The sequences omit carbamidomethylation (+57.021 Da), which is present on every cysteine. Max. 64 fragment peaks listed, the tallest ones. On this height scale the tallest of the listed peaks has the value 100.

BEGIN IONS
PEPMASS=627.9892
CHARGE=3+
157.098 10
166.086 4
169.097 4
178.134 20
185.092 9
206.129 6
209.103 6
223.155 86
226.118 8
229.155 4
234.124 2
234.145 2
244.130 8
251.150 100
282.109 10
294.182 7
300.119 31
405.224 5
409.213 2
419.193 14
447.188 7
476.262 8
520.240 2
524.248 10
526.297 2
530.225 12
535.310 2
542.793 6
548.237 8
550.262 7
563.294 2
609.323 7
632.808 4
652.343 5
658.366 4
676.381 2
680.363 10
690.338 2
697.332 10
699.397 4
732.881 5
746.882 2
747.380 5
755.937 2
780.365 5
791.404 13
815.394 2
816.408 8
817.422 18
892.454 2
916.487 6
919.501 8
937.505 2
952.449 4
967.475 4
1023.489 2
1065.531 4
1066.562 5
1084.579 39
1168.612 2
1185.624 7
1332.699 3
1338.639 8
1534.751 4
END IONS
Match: HLPSDFTPAVHASLDKF
ID confidence: 99%
Formula: C87H128N22O25 | Theoretical neutral mass: 1880.9421 Da | Mass error: +1.9 ppm | Intensity explained: 73% | Protein match: Hemoglobin subunit alpha (HBA, P01966) | Residues: 113-129 | Measured neutral mass: 1880.946 Da | Stretches of unproven order: H1-L2, S4-D5, P8-A9, S13-L14
Fragment matches: PS-CO internal 157.098 | y1 166.086 | PA internal 169.097 | PS internal 185.092 | HA internal 209.103 | a2 223.155 | DK internal 244.130 | b2 251.150 | PSD-H2O internal 282.109 | y2 294.182 | PSD internal 300.119 | PAVH internal 405.224 | y3 409.213 | PSDF internal 447.188 | PAVHA internal 476.262 | y10(2+) 542.793 | PSDFT internal 548.237 | b5 550.262 | PAVHAS internal 563.294 | y5 609.323 | y6 680.363 | b6 697.332 | b7-H2O 780.365 | y15(2+) 816.408 | y7 817.422 | y8 916.487 | b10 1065.531 | y10-H2O 1066.562 | y10 1084.579 | y11-NH3 1168.612 | y11 1185.624 | y12 1332.699 | y14 1534.751

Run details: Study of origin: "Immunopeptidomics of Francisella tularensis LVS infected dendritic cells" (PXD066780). The workflow contained no protease digestion step. The instrument used was Q Exactive.